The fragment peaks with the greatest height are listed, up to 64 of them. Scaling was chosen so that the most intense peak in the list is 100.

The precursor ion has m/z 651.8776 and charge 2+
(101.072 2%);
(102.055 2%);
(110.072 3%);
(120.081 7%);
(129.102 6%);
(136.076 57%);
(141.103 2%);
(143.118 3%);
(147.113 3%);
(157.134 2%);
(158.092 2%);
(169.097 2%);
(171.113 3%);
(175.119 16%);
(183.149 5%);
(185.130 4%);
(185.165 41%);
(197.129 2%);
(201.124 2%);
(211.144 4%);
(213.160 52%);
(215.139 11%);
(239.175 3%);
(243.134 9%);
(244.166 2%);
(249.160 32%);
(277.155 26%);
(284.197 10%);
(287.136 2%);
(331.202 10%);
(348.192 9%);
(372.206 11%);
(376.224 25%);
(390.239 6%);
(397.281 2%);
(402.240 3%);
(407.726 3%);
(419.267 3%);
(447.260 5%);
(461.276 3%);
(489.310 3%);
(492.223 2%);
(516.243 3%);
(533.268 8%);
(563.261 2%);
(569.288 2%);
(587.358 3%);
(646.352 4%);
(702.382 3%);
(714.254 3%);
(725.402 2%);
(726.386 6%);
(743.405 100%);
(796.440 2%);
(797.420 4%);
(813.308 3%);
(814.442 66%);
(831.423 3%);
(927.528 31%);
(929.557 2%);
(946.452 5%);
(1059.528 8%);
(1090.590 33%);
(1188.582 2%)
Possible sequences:
- VLYIAPITQER [0.99]
Elemental formula: C60H99N15O17; Monoisotopic mass: 1301.7343 Da; Precursor error: +4.8 ppm; Protein: Tripeptidyl-peptidase 2 (TppII, Q9V6K1); Position in protein: 1062-1072; Neutral mass: 1301.741 Da
Ion assignments:
101.072 Q immonium
102.055 E immonium
136.076 Y immonium
141.103 AP-CO internal
157.134 IA-CO internal
158.092 y1-NH3
169.097 AP internal
175.119 y1
183.149 PI-CO internal
185.130 IA internal
185.165 a2
197.129 IT-H2O internal
211.144 PI internal
213.160 b2
215.139 IT internal
249.160 LY-CO internal
277.155 LY internal
287.136 y2-NH3
348.192 YIA internal
372.206 y6²⁺
376.224 b3
390.239 LYI internal
407.726 y7²⁺
461.276 LYIA internal
489.310 b4
516.243 y4-NH3
533.268 y4
646.352 y5
725.402 y6-H2O
743.405 y6
796.440 y7-H2O
797.420 y7-NH3
814.442 y7
927.528 y8
1090.590 y9

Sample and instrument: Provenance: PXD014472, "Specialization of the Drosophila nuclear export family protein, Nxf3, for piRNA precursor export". The sample analysed here came from Drosophila melanogaster. Experimental condition: strain: w1118; material: ovary; genotype: wild type (control); time: 3-5 days old; treatment: Nxf3 immunoprecipitation; extract: anti-Nxf3 immunoprecipitate, on-bead trypsin digest. The digesting enzyme was trypsin. Instrument = Q Exactive HF; fragmentation = HCD.